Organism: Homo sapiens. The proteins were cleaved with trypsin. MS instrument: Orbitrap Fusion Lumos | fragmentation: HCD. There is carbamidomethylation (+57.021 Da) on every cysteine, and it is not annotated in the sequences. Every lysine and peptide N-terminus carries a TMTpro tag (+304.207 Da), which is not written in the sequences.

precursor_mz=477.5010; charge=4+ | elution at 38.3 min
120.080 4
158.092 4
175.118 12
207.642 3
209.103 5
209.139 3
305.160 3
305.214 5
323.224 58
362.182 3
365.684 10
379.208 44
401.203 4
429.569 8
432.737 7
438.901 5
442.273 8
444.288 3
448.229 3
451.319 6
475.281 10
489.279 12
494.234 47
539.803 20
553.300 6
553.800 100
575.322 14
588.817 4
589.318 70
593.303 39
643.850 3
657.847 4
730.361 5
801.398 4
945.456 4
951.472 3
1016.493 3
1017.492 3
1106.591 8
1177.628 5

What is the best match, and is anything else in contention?
RMQGSLEAHVN(+0.98)GFR (confidence 99%)

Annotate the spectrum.
120.080 immonium F
158.092 y1-NH3
175.118 y1
209.103 internal-AH
305.160 y2-NH3
305.214 intact tag
362.182 y3-NH3
365.684 y6²⁺
379.208 y3
401.203 y7²⁺
432.737 b5²⁺
438.901 b9³⁺
489.279 b6²⁺
494.234 y4
553.800 b7²⁺
589.318 b8²⁺
593.303 y5
657.847 b9²⁺
730.361 y6
801.398 y7
1106.591 b7
1177.628 b8